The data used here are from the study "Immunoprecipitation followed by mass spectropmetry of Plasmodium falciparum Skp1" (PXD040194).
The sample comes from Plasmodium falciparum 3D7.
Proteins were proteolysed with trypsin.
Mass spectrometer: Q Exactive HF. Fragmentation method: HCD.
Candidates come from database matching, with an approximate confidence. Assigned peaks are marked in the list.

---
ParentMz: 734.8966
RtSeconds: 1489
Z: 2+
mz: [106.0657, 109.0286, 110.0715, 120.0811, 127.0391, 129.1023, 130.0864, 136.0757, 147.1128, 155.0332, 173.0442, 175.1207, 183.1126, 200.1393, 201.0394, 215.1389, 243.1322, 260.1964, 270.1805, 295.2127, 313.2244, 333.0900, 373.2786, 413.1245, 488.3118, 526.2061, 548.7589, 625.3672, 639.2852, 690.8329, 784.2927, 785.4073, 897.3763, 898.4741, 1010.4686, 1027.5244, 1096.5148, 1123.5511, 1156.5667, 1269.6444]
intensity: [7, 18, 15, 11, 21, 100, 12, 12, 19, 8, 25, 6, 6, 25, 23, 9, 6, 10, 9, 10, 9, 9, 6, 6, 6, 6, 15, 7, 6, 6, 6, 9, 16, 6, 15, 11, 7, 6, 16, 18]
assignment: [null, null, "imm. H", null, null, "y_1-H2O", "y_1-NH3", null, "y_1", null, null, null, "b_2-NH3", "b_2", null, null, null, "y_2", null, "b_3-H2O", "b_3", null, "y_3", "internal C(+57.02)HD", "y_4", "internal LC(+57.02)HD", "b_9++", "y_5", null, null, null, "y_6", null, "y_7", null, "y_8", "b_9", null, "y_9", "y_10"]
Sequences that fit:
1) AKLEELC(+57.02)HDLLK - very high
Modifications: carbamidomethylation on C7
Matched intensity: 59%
Cleavages seen: 10 of 11
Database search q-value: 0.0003
Observed mass: 1467.779 Da